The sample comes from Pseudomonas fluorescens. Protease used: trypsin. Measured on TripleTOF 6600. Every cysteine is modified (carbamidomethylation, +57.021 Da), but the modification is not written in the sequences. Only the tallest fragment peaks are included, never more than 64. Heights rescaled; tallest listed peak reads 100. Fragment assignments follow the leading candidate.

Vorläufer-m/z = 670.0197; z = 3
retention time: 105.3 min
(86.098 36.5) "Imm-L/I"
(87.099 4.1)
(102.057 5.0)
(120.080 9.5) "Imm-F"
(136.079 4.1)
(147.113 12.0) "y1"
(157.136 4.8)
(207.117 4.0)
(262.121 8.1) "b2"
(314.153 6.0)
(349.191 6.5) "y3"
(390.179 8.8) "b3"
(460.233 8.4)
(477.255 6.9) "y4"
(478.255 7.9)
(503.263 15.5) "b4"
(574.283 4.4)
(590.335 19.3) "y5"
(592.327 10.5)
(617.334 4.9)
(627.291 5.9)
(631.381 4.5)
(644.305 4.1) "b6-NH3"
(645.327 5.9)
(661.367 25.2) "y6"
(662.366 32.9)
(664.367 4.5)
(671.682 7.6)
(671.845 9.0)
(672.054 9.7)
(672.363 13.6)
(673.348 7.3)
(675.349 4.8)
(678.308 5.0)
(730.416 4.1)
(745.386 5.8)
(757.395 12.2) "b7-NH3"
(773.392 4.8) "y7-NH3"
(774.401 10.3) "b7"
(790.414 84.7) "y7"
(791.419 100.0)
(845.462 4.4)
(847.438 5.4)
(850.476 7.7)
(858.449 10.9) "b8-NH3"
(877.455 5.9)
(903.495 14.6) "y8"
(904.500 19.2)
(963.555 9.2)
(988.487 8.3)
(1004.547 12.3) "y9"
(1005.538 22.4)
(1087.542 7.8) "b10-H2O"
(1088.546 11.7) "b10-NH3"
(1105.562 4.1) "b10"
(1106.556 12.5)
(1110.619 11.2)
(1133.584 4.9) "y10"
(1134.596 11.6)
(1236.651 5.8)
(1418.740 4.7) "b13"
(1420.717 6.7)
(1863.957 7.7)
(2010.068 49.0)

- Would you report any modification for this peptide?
  No.

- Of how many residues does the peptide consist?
  It contains 18 residues.

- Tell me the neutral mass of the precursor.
  Using (m/z − 1.00728) × 3, the mass is 2007.037 Da.

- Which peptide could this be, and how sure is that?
  FNQIGTLTETLEAIQMAK, probability 99%

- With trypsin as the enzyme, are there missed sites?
  No, none.